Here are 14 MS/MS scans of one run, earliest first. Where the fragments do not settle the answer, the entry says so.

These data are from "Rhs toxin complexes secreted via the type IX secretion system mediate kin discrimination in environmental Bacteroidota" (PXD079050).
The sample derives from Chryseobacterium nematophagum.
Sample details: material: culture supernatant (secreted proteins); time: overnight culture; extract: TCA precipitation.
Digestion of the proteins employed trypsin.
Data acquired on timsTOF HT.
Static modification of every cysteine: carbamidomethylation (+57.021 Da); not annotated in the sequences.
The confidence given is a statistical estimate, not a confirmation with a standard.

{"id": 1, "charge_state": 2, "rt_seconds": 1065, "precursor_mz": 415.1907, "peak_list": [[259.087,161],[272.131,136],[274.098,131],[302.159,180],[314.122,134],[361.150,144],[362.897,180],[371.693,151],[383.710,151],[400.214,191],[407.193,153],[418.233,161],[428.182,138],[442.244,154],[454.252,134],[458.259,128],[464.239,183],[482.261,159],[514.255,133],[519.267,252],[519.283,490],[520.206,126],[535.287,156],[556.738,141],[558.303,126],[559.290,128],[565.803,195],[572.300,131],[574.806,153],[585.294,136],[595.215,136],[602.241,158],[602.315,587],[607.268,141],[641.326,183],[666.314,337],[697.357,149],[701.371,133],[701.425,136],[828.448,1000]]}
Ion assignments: y6-CH4SO 602.315, y5 519.283, y6 666.314, y4-H2O 400.214, y4 418.233, b5-CH4SO 520.206
Proposed peptide: YM(ox)TDGVK [good]
Theoretical neutral mass: 828.3688 Da
Intensity explained: 24%

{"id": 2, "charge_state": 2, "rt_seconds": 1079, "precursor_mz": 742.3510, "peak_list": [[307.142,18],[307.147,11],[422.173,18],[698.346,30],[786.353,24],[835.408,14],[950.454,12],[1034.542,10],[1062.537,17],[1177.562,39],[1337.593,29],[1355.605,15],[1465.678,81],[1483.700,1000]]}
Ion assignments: prec 1483.700, b10 1177.562, b6 698.346, b11 1337.593, y6 786.353, y2 307.142, y3 422.173, b9 1062.537, b7 835.408, a9 1034.542
Proposed peptide: LRPESDHNIDCK [good]
Theoretical neutral mass: 1482.6885 Da
Intensity explained: 91%

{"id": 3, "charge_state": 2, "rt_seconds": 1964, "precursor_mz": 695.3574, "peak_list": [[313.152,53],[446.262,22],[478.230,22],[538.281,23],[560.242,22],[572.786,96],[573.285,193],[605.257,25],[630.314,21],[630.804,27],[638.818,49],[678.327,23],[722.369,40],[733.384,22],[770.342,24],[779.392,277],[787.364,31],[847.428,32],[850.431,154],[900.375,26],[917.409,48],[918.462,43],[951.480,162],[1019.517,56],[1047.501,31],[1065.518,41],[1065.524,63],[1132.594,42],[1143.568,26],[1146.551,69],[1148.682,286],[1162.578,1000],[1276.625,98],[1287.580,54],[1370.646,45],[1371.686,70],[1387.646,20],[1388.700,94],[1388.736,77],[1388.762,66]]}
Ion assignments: y11 1162.578, y7 779.392, y11-NH3 2+ 573.285, y9 951.480, y8 850.431, y12 1276.625, y11-H2O 2+ 572.786, PNT internal 313.152, y12 2+ 638.818, y10 1065.518, y6 722.369, y10-H2O 1047.501, y4 446.262
Proposed peptide: INPNTAGFEAEVK [firm]
Theoretical neutral mass: 1388.6936 Da
Intensity explained: 62%
Probable second peptide in the scan: CVLTANQLTDTR, 2+, precursor 696.35. Ions: y6 733.384, y7 847.428, y8 918.462, y9 1019.517, y10 1132.594

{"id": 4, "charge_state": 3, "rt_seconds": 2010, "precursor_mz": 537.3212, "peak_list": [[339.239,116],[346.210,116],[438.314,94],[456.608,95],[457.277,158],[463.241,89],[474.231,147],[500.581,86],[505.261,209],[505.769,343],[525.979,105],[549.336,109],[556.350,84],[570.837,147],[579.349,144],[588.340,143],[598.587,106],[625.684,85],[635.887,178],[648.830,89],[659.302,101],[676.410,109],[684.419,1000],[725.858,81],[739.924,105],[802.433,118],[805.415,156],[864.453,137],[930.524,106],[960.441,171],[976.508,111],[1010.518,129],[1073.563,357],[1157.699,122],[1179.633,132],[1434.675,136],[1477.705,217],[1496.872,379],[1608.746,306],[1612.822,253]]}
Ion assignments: y12 2+ 684.419, y13 1496.872, y11 2+ 635.887, y10-NH3 2+ 570.837, y10 2+ 579.349, y5 588.340, y10 1157.699, y7 802.433, PIK internal 339.239, y3 346.210, y8 930.524
Proposed peptide: IEPIKVKDVIEAQK [firm]
Theoretical neutral mass: 1608.9451 Da
Intensity explained: 37%

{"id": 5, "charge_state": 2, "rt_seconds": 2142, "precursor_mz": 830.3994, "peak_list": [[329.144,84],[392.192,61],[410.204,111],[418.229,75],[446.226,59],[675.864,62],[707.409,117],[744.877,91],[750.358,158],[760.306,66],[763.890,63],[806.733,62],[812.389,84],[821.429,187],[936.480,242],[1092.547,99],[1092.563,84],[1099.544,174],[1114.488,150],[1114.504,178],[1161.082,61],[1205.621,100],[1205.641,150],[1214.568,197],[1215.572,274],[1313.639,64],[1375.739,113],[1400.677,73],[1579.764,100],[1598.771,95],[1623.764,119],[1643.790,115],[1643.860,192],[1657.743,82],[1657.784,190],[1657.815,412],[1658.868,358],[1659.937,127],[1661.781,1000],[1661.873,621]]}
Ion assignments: y10 M+1 1215.572, y8 936.480, y10 1214.568, y9 1099.544, y6 707.409, b4-H2O 329.144, a5 418.229, y12 1400.677, y11 1313.639, b5 446.226
Proposed peptide: GTTSVDYNDYNAVIK [good]
Theoretical neutral mass: 1658.7788 Da
Intensity explained: 20%

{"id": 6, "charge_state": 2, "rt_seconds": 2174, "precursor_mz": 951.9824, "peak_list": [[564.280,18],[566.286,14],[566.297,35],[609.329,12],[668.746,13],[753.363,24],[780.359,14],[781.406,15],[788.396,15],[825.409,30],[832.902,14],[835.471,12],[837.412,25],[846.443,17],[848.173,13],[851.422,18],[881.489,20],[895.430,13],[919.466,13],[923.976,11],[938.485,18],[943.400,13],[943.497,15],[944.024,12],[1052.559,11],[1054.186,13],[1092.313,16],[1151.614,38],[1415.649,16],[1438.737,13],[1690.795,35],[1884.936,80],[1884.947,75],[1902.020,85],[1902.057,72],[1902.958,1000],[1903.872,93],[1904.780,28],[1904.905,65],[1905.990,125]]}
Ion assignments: prec 1902.958, y10 1151.614, b5 566.297, y15 1690.795, y7 825.409, y8 938.485, b8 851.422, y14 2+ 788.396, y16 2+ 895.430, y13 1438.737
Proposed peptide: IVDHTADVNLTYSDIAR [good]
Theoretical neutral mass: 1901.9483 Da
Intensity explained: 56%

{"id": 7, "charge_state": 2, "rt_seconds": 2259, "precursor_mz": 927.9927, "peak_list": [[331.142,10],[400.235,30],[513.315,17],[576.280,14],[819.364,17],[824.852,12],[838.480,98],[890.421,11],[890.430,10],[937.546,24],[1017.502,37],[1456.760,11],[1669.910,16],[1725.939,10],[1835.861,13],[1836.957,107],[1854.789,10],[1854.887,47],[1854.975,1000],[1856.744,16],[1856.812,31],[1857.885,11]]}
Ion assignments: prec 1854.975, y7 838.480, b9 1017.502, y3 400.235, y8 937.546, b7 819.364, y4 513.315, b5 576.280, y15 1725.939
Proposed peptide: EGKFNNEVVPVEIPQR [good]
Theoretical neutral mass: 1853.9636 Da
Intensity explained: 80%

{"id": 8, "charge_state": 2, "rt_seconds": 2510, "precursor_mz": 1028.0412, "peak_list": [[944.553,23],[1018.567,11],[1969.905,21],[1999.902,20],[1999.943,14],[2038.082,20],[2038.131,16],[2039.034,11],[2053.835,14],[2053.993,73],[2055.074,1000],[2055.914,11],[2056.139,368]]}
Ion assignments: prec 2055.074, y8 944.553
Proposed peptide: TVHECALKGDPIAIEVFR [tentative]

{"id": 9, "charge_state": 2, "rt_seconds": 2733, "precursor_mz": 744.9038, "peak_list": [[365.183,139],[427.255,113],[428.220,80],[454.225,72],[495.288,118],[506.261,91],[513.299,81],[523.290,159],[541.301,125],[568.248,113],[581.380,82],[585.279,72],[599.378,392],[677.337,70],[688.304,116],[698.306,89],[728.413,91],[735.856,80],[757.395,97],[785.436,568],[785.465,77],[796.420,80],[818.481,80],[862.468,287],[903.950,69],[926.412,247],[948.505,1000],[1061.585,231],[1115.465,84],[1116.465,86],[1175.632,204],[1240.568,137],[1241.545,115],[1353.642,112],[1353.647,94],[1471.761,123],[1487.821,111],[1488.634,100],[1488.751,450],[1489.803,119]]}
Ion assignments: y8 948.505, y7 785.436, y5 599.378, y9 1061.585, y10 1175.632, b5-H2O 523.290, b5 541.301, y6 728.413, b4 428.220
Proposed peptide: ELANIYGEPELLK [firm]
Theoretical neutral mass: 1487.7872 Da
Intensity explained: 43%

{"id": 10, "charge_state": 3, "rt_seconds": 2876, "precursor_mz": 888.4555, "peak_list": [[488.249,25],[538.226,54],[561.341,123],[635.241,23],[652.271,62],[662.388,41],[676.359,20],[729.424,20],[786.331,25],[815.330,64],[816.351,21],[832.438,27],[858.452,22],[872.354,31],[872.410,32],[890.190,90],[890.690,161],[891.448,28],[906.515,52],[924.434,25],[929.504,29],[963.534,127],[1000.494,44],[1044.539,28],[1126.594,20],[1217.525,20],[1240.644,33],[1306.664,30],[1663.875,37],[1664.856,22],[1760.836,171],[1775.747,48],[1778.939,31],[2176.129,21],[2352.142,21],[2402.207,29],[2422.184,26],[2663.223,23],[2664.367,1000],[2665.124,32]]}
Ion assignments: b9 1000.494, y14 1663.875, y11 1306.664, b21 2402.207, y8 929.504, y9 1044.539, y14 2+ 832.438, y21 2422.184, y4 488.249, b19 2176.129, y6 729.424
Proposed peptide: KLASENDEIPFLYVDAEKLPESR [good]
Theoretical neutral mass: 2662.3490 Da
Intensity explained: 12%

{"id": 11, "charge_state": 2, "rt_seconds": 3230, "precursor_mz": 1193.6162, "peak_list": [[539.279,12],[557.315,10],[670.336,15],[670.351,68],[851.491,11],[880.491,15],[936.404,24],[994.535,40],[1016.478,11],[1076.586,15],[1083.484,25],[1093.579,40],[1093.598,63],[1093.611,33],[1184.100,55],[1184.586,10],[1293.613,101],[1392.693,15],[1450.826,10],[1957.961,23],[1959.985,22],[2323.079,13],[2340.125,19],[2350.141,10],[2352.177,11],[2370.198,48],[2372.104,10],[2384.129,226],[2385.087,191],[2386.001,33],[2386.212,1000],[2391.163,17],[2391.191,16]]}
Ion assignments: prec 2386.212, y11 1293.613, b6 670.351, b10 1093.598, b9 994.535, y9 1083.484, y8 936.404, b8 880.491, b10-NH3 1076.586, y12 1392.693, b5-NH3 539.279, b13 1450.826, prec-H2O 2+ 1184.586
Proposed peptide: IQSVQNPLNVPLFSENAQEMK [good]
Theoretical neutral mass: 2385.1998 Da
Intensity explained: 63%

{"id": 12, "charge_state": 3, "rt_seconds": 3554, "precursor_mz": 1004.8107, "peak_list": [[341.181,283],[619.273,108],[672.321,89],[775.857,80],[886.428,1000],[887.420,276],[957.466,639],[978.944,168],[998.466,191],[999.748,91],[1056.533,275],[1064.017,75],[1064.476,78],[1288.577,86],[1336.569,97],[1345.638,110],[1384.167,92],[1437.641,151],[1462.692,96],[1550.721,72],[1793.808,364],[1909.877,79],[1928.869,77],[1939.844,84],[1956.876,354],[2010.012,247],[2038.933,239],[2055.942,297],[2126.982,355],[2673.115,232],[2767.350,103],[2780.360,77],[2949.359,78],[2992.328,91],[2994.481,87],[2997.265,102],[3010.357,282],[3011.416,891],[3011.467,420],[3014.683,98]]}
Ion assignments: y9 886.428, y10 957.466, b15 1793.808, b18 2126.982, b16 1956.876, b17 2055.942, y11 1056.533, b17-NH3 2038.933, b16 2+ 978.944, b12 1437.641, y6 619.273, y14 1462.692, b16-NH3 1939.844, a16 1928.869, b13 1550.721
Proposed peptide: DYTEDEQKISDILNEYVAPAVENDGGK [good]
Theoretical neutral mass: 3011.3884 Da
Intensity explained: 50%

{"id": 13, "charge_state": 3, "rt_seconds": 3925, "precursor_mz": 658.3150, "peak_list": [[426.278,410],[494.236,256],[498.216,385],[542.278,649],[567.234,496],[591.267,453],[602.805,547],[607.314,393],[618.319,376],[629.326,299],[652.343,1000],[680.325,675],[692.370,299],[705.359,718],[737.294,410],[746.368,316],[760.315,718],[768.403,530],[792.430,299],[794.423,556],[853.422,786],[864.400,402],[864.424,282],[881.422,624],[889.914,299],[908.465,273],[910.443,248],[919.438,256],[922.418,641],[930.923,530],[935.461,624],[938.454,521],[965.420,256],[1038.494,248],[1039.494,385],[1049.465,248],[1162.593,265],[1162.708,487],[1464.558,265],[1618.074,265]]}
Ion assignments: y6 680.325, b8 935.461, y5 567.234, b7 864.400, b5 607.314, y9 1038.494, b9-NH3 1049.465
Proposed peptide: KDSYLQEAMNIISDMSK [good]
Theoretical neutral mass: 1971.9282 Da
Intensity explained: 17%

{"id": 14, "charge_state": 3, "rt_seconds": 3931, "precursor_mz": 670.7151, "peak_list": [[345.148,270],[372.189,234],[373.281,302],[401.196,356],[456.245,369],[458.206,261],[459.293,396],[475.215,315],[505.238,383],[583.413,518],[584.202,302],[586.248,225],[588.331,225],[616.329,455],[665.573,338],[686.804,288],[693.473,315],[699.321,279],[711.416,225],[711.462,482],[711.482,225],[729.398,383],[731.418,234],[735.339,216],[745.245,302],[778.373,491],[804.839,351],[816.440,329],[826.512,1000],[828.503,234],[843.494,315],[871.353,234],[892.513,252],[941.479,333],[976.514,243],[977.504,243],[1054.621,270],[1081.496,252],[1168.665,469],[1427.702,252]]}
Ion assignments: y7 826.512, y5 583.413, y10 1168.665, b7 729.398, IIND internal 456.245, y3 373.281, y9 1054.621, b13 1427.702, y6 711.482
Proposed peptide: LSGMNIIINDLDQPLIIK [good]
Theoretical neutral mass: 2009.1231 Da
Intensity explained: 29%